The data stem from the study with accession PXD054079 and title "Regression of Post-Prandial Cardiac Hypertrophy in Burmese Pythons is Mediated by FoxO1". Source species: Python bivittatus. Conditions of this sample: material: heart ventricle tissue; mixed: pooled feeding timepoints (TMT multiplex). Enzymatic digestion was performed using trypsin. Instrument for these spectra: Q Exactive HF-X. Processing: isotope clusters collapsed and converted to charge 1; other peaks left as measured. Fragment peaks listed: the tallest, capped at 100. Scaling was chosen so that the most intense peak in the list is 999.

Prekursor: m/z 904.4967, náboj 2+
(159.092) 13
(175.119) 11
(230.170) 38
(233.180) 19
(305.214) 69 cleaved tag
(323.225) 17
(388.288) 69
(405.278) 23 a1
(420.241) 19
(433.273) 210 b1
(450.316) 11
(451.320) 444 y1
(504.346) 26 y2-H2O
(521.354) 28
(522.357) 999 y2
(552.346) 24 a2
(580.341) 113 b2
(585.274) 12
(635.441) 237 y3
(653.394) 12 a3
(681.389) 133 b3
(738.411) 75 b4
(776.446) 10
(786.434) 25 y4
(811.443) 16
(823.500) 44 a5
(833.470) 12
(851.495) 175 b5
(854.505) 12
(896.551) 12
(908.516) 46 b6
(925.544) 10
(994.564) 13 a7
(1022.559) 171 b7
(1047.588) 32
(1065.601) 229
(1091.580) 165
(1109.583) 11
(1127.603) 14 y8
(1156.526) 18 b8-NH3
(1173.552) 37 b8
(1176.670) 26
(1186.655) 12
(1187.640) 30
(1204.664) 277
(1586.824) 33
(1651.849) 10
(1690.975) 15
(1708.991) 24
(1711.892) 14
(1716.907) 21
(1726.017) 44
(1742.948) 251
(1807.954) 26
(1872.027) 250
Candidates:
#1 (tmtpro)-QFTGLGNC(triox)IAK(tmtpro) (probable, 90%)
Modifications: a TMTpro tag on the N-terminus, trioxidation on C8 and a TMTpro tag on K11
Chemical formula: C66[13C]14H132N16[15N]4O24S
Precursor error: -0.4 ppm
Intensity explained: 62%
From protein: ADP/ATP translocase (SLC25A4, A0A9F2KVX0)
Residues: 153-163
Organism: Python bivittatus
Precursor neutral mass: 1806.979 Da
Residues whose order the peaks leave open: none